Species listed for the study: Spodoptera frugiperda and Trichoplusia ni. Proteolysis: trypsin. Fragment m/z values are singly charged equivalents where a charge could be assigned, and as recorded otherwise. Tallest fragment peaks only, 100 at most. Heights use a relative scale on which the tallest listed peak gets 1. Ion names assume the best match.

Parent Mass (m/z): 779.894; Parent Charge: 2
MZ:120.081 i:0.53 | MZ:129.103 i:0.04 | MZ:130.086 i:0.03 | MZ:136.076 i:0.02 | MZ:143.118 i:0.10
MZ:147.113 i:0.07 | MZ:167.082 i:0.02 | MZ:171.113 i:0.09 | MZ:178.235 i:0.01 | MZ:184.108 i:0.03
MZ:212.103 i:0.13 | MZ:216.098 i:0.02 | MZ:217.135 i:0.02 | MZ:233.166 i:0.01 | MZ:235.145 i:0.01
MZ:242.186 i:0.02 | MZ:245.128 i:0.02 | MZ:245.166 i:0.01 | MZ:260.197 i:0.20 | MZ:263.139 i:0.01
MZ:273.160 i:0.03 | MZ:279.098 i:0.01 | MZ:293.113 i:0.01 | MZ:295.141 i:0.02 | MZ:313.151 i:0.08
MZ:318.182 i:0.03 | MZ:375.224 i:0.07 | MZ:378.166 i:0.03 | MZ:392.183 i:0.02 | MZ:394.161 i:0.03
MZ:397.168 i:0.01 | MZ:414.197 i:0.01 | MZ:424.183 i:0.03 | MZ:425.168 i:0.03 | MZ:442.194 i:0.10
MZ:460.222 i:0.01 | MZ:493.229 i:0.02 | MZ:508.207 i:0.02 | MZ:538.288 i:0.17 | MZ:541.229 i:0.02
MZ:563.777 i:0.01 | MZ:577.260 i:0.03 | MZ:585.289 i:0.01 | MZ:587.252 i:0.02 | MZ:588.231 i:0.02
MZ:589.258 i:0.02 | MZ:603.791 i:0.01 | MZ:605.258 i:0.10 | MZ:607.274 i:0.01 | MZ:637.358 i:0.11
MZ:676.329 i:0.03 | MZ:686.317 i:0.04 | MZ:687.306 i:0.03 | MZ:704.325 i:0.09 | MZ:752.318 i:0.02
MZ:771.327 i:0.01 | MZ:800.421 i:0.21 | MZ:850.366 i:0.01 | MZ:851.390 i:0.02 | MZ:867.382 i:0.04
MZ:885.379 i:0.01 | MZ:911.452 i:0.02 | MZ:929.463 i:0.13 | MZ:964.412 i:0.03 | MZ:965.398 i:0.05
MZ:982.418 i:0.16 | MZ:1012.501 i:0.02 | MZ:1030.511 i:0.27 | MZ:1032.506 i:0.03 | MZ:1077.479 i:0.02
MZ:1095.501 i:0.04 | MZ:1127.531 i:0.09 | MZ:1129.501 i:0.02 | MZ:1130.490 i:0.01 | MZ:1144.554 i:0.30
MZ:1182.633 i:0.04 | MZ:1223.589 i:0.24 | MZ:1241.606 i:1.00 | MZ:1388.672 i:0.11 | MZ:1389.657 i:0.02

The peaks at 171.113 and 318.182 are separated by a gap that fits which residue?
The observed gap, 147.069, agrees with the residue mass of phenylalanine (F), 147.068.

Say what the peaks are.
147.113 (y_1) | 260.197 (y_2) | 375.224 (y_3) | 538.288 (y_4) | 637.358 (y_5) | 800.421 (y_6) | 929.463 (y_7) | 1030.511 (y_8) | 1144.554 (y_9) | 1241.606 (y_10) | 1388.672 (y_11) | 171.113 (b_2) | 318.182 (b_3) | 129.103 (y_1-H2O) | 130.086 (y_1-NH3) | 242.186 (y_2-H2O) | 911.452 (y_7-H2O) | 1012.501 (y_8-H2O) | 1127.531 (y_9-NH3) | 563.777 (y_9-H2O 2+) | 1223.589 (y_10-H2O) | 143.118 (a_2) | 184.108 (int(PN-CO)) | 212.103 (int(PN)) | 216.098 (int(NT)) | 217.135 (int(FP-CO)) | 235.145 (int(YV-CO)) | 245.128 (int(FP)) | 263.139 (int(YV)) | 279.098 (int(YD)) | 293.113 (int(EY)) | 295.141 (int(PNT-H2O)) | 313.151 (int(PNT)) | 378.166 (int(VYD)) | 392.183 (int(EYV)) | 394.161 (int(TEY)) | 442.194 (int(PNTE)) | 460.222 (int(FPNT)) | 493.229 (int(TEYV)) | 508.207 (int(NTEY)) | 541.229 (int(YVYD)) | 605.258 (int(PNTEY)) | 704.325 (int(PNTEYV)) | 120.081 (immonium F) | 136.076 (immonium Y)

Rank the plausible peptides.
* GLFPNTEYVYDLK (confidence 0.99)

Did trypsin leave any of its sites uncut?
No missed sites.

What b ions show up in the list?
b2 and b3.

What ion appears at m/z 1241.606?
The annotation at m/z 1241.606 is y_10, which stands for the last 10 residues (PNTEYVYDLK), charge 1+.